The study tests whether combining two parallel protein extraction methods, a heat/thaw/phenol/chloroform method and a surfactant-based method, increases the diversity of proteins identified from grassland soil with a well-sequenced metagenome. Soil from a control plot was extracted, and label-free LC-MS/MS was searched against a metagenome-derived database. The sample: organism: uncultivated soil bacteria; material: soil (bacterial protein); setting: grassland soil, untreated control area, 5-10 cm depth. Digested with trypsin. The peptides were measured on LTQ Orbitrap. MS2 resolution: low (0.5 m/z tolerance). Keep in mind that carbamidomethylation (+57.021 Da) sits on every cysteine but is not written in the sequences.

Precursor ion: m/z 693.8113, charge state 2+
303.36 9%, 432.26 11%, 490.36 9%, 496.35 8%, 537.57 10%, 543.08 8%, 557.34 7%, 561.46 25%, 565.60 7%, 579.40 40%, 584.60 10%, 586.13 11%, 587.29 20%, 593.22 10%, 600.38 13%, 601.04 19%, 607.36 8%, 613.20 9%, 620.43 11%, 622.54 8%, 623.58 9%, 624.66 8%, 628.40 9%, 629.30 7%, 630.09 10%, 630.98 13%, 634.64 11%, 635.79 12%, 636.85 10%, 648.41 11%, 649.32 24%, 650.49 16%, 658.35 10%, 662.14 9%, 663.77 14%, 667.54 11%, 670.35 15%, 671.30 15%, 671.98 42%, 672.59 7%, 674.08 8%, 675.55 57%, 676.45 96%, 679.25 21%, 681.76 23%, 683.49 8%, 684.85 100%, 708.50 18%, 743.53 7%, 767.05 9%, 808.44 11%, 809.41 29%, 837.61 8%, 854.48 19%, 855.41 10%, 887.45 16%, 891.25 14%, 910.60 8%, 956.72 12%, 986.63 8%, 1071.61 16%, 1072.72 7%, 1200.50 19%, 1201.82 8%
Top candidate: SVEDFTEFEQR
Match confidence: confident
Mods: none
Formula: C60H87N15O23
Mass error: -1.4 ppm
Matched intensity: 30%
Bonds covered: 8 of 10
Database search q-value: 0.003
Observed mass: 1385.608 Da
Fragment annotation:
303.36 9% y2, 432.26 11% y3, 490.36 9% unknown, 496.35 8% unknown, 537.57 10% unknown, 543.08 8% unknown, 557.34 7% unknown, 561.46 25% unknown, 565.60 7% unknown, 579.40 40% y4, 584.60 10% unknown, 586.13 11% unknown, 587.29 20% unknown, 593.22 10% unknown, 600.38 13% unknown, 601.04 19% y9++, 607.36 8% unknown, 613.20 9% unknown, 620.43 11% unknown, 622.54 8% unknown, 623.58 9% unknown, 624.66 8% unknown, 628.40 9% unknown, 629.30 7% unknown, 630.09 10% unknown, 630.98 13% unknown, 634.64 11% unknown, 635.79 12% unknown, 636.85 10% unknown, 648.41 11% unknown, 649.32 24% unknown, 650.49 16% unknown, 658.35 10% unknown, 662.14 9% unknown, 663.77 14% unknown, 667.54 11% unknown, 670.35 15% unknown, 671.30 15% unknown, 671.98 42% unknown, 672.59 7% unknown, 674.08 8% unknown, 675.55 57% unknown, 676.45 96% unknown, 679.25 21% b6, 681.76 23% unknown, 683.49 8% unknown, 684.85 100% parent-H2O++, 708.50 18% y5, 743.53 7% unknown, 767.05 9% unknown, 808.44 11% b7, 809.41 29% y6, 837.61 8% unknown, 854.48 19% unknown, 855.41 10% unknown, 887.45 16% unknown, 891.25 14% unknown, 910.60 8% unknown, 956.72 12% y7, 986.63 8% unknown, 1071.61 16% y8, 1072.72 7% y8 iso1, 1200.50 19% y9, 1201.82 8% unknown